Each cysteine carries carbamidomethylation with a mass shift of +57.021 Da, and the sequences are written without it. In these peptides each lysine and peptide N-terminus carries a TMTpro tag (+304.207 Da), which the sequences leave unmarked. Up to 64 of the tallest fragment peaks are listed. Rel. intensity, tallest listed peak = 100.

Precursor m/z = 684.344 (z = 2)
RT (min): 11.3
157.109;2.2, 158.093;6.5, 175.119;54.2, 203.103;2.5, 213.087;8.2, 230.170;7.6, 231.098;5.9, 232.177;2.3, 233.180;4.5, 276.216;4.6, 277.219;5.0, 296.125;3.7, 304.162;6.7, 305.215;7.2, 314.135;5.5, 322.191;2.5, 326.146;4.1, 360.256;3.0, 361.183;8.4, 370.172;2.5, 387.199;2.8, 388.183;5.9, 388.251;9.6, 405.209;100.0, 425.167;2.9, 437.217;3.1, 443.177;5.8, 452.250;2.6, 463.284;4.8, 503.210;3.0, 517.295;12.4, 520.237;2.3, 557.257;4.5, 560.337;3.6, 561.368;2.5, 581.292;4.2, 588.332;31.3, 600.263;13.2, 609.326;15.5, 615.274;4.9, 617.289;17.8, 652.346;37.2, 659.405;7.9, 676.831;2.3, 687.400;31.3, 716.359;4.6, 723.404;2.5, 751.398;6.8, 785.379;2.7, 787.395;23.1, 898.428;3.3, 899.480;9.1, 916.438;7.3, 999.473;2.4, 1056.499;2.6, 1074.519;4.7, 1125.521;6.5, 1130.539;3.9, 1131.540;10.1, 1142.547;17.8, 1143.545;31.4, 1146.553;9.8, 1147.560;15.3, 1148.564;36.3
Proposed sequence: M[+15.9949]EAVPDTER
Probability correct: 99%
Close rivals: none
Modifications: oxidation on M1
Formula: C50[13C]7H95N13[15N]2O21S
Share of listed intensity explained: 61%
Backbone bonds with an ion: 8 of 8
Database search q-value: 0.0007
Species: Rattus norvegicus
Precursor neutral mass: 1366.673 Da
Residues the ladder does not order: none
Identified fragments: 157.109 = y1-18, 158.093 = y1-17, 175.119 = y1, 296.125 = internal PDT-18, 304.162 = y2, 305.215 = cleaved tag, 314.135 = internal PDT, 387.199 = y3-18, 388.183 = y3-17, 405.209 = y3, 443.177 = internal PDTE, 452.250 = b1, 503.210 = y4-17, 517.295 = b2-64, 520.237 = y4, 581.292 = b2, 588.332 = b3-64, 600.263 = y5-17, 617.289 = y5, 652.346 = prec-64^2, 687.400 = b4-64, 716.359 = y6, 723.404 = a4, 751.398 = b4, 787.395 = y7, 898.428 = y8-18, 899.480 = b6-64, 916.438 = y8

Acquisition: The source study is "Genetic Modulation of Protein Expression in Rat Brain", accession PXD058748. Taxon: Rattus norvegicus. Conditions of this sample: material: whole brain. Proteolysis: trypsin. Fragmentation by HCD; spectra measured on Orbitrap Fusion.